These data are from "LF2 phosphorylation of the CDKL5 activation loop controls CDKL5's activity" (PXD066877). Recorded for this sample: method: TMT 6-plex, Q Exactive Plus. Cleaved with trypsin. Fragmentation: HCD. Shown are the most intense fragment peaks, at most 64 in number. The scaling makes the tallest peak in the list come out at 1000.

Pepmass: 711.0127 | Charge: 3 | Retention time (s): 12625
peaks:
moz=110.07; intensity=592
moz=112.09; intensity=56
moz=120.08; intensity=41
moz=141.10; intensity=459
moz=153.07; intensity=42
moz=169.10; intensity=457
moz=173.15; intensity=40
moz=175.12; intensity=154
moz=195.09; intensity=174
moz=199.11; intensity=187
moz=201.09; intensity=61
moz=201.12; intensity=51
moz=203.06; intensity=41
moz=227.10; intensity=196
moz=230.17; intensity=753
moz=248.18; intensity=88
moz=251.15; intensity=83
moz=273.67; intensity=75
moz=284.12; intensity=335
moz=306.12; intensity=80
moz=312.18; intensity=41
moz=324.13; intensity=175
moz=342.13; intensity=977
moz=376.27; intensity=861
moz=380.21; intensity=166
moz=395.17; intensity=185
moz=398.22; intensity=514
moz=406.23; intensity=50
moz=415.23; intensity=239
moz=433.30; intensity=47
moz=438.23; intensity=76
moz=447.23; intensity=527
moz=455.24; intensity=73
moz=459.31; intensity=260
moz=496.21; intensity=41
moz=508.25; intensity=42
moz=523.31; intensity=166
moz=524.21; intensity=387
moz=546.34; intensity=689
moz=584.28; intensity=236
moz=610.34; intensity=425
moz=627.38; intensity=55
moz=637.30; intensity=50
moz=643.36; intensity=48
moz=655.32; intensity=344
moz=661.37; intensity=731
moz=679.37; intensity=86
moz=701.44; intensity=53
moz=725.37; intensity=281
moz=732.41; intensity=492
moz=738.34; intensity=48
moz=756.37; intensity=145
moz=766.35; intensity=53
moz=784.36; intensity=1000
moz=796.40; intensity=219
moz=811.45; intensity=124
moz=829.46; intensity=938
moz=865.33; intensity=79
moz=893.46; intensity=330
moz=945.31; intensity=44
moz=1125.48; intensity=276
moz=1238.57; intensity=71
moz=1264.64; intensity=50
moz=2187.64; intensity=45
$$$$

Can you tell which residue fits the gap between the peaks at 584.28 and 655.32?
Spacing 71.04 -> alanine (A), residue mass 71.04.

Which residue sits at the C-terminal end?
Residue: lysine (K).

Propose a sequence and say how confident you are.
{"FLHGEAEPEDLPADSM[+15.9949]K[+229.1629]": "secure"}

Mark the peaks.
110.07 imm. H; 120.08 imm. F; 230.17 whole tag; 284.12 int(PAD); 306.12 int(HGE-H2O); 324.13 int(HGE); 342.13 int(PED); 376.27 y1; 380.21 b3-H2O; 395.17 int(HGEA); 398.22 b3; 415.23 y6-CH4SO++; 438.23 y6-H2O++; 447.23 y6++; 455.24 b4; 459.31 y2-CH4SO; 523.31 y2; 546.34 y3-CH4SO; 584.28 b5; 610.34 y3; 655.32 b6; 661.37 y4-CH4SO; 725.37 y4; 732.41 y5-CH4SO; 756.37 a7; 766.35 b7-H2O; 784.36 b7; 796.40 y5; 829.46 y6-CH4SO; 893.46 y6; 1125.48 b10; 1238.57 b11

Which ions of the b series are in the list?
b3, b4, b5, b6, b7, b10 and b11.

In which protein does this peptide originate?
Kinesin-like protein KLP1 (KLP1, P46870), residues 397 to 413; number of other genes with the same peptide: 1.

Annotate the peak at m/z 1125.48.
m/z 1125.48 is labelled b10, which refers to the first 10 residues (FLHGEAEPED), charge 1+.